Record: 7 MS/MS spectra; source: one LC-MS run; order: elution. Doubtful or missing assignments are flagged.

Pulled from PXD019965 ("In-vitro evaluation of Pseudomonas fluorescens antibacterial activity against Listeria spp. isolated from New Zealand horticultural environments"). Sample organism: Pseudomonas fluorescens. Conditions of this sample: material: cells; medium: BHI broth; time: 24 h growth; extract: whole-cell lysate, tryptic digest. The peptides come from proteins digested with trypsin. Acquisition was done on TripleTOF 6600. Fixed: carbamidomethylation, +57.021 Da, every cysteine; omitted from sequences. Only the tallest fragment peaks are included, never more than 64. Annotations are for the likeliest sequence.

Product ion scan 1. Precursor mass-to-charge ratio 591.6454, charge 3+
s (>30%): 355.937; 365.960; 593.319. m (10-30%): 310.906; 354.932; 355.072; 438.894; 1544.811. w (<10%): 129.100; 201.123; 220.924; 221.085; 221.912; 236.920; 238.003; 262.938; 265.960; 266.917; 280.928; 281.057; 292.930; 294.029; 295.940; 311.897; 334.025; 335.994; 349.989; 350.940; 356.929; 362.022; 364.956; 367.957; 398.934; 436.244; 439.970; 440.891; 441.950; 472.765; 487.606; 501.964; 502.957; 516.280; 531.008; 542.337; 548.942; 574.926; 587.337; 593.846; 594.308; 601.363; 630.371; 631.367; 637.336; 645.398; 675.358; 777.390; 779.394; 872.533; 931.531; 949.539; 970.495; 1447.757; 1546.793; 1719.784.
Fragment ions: y12-NH3++ (593.32); y16 (1544.81); y5 (542.34); a2 (201.12); y15 (1447.76)
Peptide call: DLPTSGSASASKEPAAKR
Match confidence: 0.60

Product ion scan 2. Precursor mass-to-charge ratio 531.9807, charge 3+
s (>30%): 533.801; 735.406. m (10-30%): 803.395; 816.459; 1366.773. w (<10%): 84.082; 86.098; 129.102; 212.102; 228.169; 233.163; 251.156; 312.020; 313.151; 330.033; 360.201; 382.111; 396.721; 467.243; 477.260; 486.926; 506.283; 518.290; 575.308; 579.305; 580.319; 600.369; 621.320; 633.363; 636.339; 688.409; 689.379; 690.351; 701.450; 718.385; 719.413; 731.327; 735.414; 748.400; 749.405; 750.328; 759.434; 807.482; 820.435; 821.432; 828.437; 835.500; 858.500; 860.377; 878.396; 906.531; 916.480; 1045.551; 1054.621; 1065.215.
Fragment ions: y14 (1366.77); y6 (575.31); y8 (759.43); y1-H2O (129.10); y11 (1054.62); b8 (835.50); b9 (906.53); b2 (228.17); b7-NH3 (719.41); L/I immonium (86.10); y5 (518.29); K-NH3 immonium (84.08); y9 (858.50)
Peptide call: VKPNTPVVAIGADGKK
Match confidence: 0.90

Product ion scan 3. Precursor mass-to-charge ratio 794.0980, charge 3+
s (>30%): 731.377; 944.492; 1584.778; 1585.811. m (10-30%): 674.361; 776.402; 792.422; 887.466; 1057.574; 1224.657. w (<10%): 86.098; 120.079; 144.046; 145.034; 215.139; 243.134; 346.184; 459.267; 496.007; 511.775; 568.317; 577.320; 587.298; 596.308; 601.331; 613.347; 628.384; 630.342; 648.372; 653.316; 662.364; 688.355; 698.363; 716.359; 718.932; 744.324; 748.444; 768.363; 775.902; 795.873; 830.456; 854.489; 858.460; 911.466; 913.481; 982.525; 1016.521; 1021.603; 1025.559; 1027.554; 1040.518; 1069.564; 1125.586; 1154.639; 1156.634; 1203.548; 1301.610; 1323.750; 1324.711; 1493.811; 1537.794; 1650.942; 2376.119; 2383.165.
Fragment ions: y12 (944.49); y9 (731.38); y13 (1057.57); y11 (887.47); y8 (674.36); b14 (1224.66); y14 (1156.63); y10 (830.46); L/I immonium (86.10); b11 (1025.56); b15++ (662.36); b17 (1493.81); b13++ (577.32); y4 (346.18); b15 (1323.75); a2 (215.14); b6 (630.34); b2 (243.13); b13-H2O++ (568.32); y5 (459.27); y27-NH3++ (1125.59)
Peptide call: IEGTKTPIGGAAGAVIGGVGGSAIGGGR
Match confidence: 0.90

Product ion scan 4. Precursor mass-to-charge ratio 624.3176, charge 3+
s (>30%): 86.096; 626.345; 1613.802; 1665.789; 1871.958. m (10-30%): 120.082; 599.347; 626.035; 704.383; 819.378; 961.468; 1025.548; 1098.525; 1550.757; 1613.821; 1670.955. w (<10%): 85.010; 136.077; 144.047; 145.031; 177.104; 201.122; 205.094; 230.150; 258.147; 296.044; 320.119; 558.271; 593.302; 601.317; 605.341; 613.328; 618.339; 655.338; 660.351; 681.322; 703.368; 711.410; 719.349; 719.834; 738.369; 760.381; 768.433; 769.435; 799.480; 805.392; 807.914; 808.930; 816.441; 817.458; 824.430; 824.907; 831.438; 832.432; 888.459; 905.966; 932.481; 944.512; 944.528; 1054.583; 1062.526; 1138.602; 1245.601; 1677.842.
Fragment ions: y14 (1613.80); b7 (626.35); L/I immonium (86.10); b15-NH3 (1550.76); y8 (961.47); y9 (1098.53); F immonium (120.08); y7 (832.43); y10 (1245.60); b3 (258.15); b14-NH3++ (719.35); a3 (230.15)
Peptide call: SGIPATVFHEGMNILER
Match confidence: 0.90

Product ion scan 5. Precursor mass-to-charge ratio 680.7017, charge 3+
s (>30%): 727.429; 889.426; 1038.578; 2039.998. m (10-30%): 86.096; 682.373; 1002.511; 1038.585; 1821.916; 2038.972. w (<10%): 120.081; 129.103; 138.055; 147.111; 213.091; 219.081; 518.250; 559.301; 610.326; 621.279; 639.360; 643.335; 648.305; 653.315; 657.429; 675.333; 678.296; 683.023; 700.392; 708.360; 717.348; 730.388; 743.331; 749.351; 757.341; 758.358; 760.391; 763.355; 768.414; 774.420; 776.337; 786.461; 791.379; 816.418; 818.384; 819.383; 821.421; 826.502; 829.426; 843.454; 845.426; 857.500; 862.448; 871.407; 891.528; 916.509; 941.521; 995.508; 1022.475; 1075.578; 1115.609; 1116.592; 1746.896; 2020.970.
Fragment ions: y7 (727.43); b8 (889.43); L/I immonium (86.10); b9 (1002.51); y10 (1038.59); F immonium (120.08); y9 (941.52); b8-H2O (871.41); b6-H2O (653.32); b7 (818.38); y1-H2O (129.10); y1 (147.11); y8 (826.50)
Peptide call: EIIEGEFALPDVPAEVLAK
Match confidence: 0.90

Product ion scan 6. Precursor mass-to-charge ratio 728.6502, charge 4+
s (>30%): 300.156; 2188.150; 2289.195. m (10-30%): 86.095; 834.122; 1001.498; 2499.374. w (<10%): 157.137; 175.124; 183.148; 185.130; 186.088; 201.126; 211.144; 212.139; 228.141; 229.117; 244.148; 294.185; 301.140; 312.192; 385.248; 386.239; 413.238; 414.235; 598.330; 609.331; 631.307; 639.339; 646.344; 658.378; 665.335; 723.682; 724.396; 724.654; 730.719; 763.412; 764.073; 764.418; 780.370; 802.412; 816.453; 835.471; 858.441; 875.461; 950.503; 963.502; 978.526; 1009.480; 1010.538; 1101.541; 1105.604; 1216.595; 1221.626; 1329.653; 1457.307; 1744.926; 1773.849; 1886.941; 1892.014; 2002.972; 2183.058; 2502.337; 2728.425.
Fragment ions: y18 (2188.15); b3 (300.16); y19 (2289.20); y21 (2499.37); L/I immonium (86.10); b2 (185.13); y15 (1892.01); int(LP-CO) (183.15); int(PIT) (312.19); int(LP) (211.14); a4 (385.25); b4 (413.24); y14 (1744.93); y16++ (1010.54); p-NH3++++ (724.40); y10-NH3 (1216.60); int(LD) (229.12); y6 (763.41); y5-H2O (658.38); int(LD-CO) (201.13)
Peptide call: ALDLPITPAQFLEIREPLMSERFPK
Match confidence: 0.90

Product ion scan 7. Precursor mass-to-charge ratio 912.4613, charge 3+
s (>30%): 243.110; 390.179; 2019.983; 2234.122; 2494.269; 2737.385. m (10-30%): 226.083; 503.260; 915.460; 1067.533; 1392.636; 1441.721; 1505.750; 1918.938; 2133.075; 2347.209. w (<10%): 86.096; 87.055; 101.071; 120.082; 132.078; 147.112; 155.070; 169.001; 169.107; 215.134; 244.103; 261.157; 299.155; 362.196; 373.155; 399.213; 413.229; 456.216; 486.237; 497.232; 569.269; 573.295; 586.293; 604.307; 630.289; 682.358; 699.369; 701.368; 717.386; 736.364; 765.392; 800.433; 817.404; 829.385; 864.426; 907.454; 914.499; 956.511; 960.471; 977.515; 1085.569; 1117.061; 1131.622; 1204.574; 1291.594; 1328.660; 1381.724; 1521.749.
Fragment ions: b2 (243.11); b3 (390.18); y12 (1505.75); y11 (1392.64); b8-NH3 (915.46); y12-CH4SO (1441.72); b2-NH3 (226.08); b4 (503.26); L/I immonium (86.10); y10 (1291.59); b6-H2O (699.37); b5-H2O (586.29); b5 (604.31); y6 (829.39); b6 (717.39); b4-NH3 (486.24); y6-CH4SO (765.39); y20++ (1117.06); y9 (1204.57); b7-H2O (800.43); b3-NH3 (373.16); a1 (87.06); F immonium (120.08); Q immonium (101.07); y1 (147.11)
Peptide call: NQFLTLTNGAGILTSIFDRYDTM[Oxidation]K
Match confidence: 0.90